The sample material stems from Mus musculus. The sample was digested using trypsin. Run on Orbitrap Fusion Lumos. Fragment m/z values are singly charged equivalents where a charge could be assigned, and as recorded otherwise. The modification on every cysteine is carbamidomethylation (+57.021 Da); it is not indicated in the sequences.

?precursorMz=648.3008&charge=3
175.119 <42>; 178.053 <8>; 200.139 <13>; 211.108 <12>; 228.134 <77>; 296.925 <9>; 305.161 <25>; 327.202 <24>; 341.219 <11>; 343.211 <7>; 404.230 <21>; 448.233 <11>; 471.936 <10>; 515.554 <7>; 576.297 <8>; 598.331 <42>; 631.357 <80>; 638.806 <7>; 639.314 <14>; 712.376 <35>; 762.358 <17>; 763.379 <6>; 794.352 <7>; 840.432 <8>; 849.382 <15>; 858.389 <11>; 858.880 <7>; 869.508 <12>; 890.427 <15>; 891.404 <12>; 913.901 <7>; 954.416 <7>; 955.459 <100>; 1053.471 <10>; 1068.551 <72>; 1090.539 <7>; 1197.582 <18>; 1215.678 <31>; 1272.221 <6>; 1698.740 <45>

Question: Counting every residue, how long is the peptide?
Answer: Residue count: 17.

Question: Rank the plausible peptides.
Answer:
* VQQAEHCSIQDAQAAMR, probability 99%

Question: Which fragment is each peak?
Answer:
ion	m/z
y1	175.119
a2	200.139
b2-NH3	211.108
b2	228.134
y4	448.233
y5	576.297
y7	762.358
y14++	794.352
y15-H2O++	849.382
y15++	858.389
y8	890.427
y16-NH3++	913.901
b9	1053.471
y10	1090.539
y15-NH3	1698.740